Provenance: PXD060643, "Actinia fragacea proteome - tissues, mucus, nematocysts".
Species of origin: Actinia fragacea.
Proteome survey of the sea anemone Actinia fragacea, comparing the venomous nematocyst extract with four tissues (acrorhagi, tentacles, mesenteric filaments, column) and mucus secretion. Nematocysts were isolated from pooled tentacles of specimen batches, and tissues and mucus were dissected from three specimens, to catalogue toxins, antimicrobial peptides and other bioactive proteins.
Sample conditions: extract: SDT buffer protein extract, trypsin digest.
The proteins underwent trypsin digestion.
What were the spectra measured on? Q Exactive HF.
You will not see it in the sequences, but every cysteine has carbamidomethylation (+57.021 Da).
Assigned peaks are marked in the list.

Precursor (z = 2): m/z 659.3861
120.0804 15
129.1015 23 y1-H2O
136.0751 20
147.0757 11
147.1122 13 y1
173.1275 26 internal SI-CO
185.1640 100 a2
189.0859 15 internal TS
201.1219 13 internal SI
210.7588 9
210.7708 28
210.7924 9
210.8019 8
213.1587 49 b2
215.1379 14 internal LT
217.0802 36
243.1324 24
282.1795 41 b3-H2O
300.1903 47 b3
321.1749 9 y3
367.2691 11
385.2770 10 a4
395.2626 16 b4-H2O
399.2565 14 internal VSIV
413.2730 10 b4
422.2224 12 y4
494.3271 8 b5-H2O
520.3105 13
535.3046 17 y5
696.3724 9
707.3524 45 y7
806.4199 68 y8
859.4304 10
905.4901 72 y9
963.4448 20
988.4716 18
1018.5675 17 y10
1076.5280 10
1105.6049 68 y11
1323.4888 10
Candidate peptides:
1) LVSIVVGDLTSSK (confidence 0.99)
PTMs: none
Elemental formula: C58H104N14O20
Calculated mass: 1316.7551 Da
Precursor mass error: +1.9 ppm
Cleavages seen: 9 of 12
Source protein: Aminopeptidase (LOC116303099, A0A6P8IPN2)
Protein positions: 289-301
Specificity: one end was not made by the enzyme
Order taken from the database: L1-V2, G7-D8